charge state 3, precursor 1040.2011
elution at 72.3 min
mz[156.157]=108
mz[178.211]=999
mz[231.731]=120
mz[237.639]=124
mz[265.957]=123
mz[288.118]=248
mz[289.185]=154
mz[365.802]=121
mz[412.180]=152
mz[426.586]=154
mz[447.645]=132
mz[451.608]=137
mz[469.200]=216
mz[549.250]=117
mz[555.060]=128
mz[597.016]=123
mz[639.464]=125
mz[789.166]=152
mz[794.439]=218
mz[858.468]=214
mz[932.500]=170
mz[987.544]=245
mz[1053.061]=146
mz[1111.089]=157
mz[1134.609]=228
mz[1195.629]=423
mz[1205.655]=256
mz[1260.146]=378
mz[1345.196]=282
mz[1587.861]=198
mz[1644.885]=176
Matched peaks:
internal-ASE 288.118
y3 289.185
b5-H2O 412.180
b6-H2O 469.200
y16^2+ 794.439
y18^2+ 858.468
y10 987.544
y21^2+ 1053.061
y11 1134.609
y24^2+ 1195.629
y12 1205.655
y25^2+ 1260.146
y27^2+ 1345.196
y16 1587.861
y17 1644.885
Proposed sequence: AASEAGIEGLDELFAGPTAIAFVKGEAVDAAK
Est. probability: 0.90
Also possible: none found
Theoretical neutral mass: 3117.5870 Da; Cleavages seen: 11 of 31; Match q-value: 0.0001; Precursor neutral mass: 3117.581 Da

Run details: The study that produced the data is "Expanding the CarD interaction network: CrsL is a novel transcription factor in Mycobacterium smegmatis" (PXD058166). The sample was prepared from Mycolicibacterium smegmatis. Experimental condition: material: cells; genotype: ApeB-FLAG; treatment: anhydrotetracycline induction; dose: 10 ng/mL anhydrotetracycline; time: stationary phase (24 h); medium: Middlebrook 7H9 with 0.2% glycerol and 0.05% Tween 80; extract: anti-FLAG immunoprecipitation eluate. Protein digestion was performed with trypsin. Instrument: Orbitrap Fusion Lumos, HCD.